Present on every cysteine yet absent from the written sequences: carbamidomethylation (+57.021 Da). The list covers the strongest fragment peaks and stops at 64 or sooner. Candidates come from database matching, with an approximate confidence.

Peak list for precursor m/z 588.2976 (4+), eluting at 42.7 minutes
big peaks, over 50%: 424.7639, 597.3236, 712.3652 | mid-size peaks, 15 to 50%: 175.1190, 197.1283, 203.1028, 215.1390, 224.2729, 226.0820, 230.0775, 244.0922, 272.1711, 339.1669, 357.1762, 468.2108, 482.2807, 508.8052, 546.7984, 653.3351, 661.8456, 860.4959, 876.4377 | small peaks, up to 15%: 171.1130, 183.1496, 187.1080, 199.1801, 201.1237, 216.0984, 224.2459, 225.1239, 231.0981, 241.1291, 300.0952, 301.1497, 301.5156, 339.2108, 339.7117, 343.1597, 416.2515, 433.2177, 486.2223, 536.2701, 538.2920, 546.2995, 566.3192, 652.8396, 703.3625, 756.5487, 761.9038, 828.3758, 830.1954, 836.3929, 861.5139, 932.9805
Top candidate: EINELGGDVTETEDGLHIRPR
Posterior probability: 98%
Calculated mass: 2349.1561 Da
Matched intensity: 74%
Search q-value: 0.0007
Organism: Streptomyces peucetius
Assigned peaks: {"175.1190": "y(1)", "272.1711": "y(2)", "339.7117": "y(5)^2+", "424.7639": "y(7)^2+", "482.2807": "y(8)^2+", "546.7984": "y(9)^2+", "597.3236": "y(10)^2+", "661.8456": "y(11)^2+", "712.3652": "y(12)^2+", "761.9038": "y(13)^2+", "876.4377": "y(16)^2+", "932.9805": "y(17)^2+", "357.1762": "b(3)", "486.2223": "b(4)", "828.3758": "b(8)", "416.2515": "y(7)-NH3^2+", "538.2920": "y(9)-NH3^2+", "652.8396": "y(11)-H2O^2+", "653.3351": "y(11)-NH3^2+", "225.1239": "b(2)-H2O", "339.1669": "b(3)-H2O", "468.2108": "b(4)-H2O", "215.1390": "a(2)", "171.1130": "internal LG", "201.1237": "internal VT", "203.1028": "internal TE-CO", "216.0984": "internal NE-CO", "226.0820": "internal NE-H2O", "230.0775": "internal GGD", "231.0981": "internal TE", "244.0922": "internal NE", "343.1597": "internal LGGD"}

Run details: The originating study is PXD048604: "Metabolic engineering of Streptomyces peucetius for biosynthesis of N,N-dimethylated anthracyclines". The sample originates from Streptomyces peucetius subsp. caesius. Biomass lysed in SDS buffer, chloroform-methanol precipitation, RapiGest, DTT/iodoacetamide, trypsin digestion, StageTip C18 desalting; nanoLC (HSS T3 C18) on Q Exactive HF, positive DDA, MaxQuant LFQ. The sample was digested using trypsin. Instrument: Q Exactive HF; fragmentation: HCD.